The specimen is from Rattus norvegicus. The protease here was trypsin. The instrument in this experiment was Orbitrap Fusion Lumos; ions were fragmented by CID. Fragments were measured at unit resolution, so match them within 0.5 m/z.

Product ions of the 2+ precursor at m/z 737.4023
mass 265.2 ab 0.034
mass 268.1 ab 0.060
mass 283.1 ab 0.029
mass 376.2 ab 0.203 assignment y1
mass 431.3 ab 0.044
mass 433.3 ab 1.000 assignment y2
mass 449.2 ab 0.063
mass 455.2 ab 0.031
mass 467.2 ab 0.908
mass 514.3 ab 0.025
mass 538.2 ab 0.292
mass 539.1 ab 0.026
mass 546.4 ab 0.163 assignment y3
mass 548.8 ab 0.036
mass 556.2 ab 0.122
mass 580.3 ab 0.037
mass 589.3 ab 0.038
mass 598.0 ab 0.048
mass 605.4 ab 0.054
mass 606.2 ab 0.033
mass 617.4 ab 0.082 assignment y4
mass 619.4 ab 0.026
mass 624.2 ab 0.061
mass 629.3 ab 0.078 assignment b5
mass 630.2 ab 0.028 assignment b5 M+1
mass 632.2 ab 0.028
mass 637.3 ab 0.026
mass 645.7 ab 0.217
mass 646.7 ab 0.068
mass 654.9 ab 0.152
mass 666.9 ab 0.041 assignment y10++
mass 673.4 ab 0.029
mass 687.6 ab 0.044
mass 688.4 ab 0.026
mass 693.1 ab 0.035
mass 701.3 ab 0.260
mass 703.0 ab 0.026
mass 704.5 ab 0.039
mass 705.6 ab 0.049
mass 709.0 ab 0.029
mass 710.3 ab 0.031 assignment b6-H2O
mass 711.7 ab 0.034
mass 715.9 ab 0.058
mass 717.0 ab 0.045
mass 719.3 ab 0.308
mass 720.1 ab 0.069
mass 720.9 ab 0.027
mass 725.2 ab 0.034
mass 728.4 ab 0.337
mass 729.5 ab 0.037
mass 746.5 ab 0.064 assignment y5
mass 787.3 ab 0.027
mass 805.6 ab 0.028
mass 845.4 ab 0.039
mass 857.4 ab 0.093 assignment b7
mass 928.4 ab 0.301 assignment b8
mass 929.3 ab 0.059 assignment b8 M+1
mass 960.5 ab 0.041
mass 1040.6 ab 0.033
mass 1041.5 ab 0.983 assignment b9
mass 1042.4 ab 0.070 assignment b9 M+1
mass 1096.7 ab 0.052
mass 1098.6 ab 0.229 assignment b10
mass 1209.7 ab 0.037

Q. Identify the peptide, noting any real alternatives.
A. [+42.0106]-VTEQEVEAIGK[+229.1629]
Estimated probability: 99%
Other possibilities: none close

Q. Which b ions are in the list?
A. b5, b7, b8, b9 and b10.

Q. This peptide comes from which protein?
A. Deoxyhypusine hydroxylase (Dohh, Q5PPJ4), residues 2 to 12 (other genes whose proteins hold it: 1).

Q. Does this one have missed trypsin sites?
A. No site was missed.

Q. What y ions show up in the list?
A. y1, y2, y3, y4, y5 and y10.